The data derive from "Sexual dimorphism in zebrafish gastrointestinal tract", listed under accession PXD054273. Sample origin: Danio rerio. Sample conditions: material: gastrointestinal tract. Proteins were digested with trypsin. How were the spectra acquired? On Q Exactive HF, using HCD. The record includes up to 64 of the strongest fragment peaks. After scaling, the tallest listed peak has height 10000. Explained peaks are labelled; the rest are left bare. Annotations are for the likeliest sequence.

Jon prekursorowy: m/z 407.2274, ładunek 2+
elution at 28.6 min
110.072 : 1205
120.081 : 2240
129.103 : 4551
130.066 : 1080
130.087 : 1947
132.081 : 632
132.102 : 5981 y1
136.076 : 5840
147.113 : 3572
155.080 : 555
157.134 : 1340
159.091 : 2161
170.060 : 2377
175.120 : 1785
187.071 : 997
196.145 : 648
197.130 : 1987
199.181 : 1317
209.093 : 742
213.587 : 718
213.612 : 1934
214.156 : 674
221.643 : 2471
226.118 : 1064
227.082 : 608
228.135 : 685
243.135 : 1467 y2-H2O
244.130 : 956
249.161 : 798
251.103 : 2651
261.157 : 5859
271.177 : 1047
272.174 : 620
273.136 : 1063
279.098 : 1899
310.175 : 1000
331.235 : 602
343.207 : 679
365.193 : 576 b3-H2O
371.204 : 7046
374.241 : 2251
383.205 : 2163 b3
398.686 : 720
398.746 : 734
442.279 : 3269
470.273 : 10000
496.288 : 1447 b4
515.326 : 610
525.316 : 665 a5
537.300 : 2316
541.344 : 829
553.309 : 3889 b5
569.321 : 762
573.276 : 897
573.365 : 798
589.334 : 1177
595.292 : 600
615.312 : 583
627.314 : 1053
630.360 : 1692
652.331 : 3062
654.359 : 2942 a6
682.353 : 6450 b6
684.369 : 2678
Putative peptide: RPELGEL
Match confidence: 90%
Alternatives: nothing close
Molecular formula: C35H60N10O12 | Theoretical neutral mass: 812.4392 Da | Precursor error: +1.3 ppm | Intensity explained: 20% | Bond coverage: 4 of 6 | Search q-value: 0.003 | Species: Danio rerio | Cleavage: one end was not made by the enzyme